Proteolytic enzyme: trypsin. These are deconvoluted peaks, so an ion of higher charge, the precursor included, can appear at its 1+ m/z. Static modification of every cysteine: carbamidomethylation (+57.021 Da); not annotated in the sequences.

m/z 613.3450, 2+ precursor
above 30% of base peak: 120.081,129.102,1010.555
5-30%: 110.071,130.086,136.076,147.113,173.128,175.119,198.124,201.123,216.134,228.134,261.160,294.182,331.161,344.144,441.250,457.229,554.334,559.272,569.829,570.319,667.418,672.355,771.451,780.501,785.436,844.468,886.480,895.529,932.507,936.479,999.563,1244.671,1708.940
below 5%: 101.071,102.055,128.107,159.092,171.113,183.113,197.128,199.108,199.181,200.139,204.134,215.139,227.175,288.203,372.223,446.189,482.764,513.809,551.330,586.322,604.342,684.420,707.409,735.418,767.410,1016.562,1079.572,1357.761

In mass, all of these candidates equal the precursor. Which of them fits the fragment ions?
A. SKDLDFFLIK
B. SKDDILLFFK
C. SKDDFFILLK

Candidate B. Matches among the b and y ions: 9 for A, 17 for B and 9 for C.

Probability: 0.99
Labelled peaks: 129.102 is y1-H2O, 1010.555 is y8, 120.081 is imm(F), 147.113 is y1, 294.182 is y2, 216.134 is b2, 441.250 is y3, 785.436 is b7, 895.529 is y7, 667.418 is y5, 554.334 is y4, 780.501 is y6, 130.086 is y1-NH3, 261.160 is int LF, 457.229 is int DDIL, 331.161 is b3, 569.829 is y9²⁺, 672.355 is b6, 932.507 is b8, 344.144 is int DDI, 559.272 is b5, 198.124 is b2-H2O, 446.189 is b4, 199.108 is b2-NH3, 199.181 is int IL-CO, 227.175 is int IL, 604.342 is p-H2O²⁺, 1079.572 is b9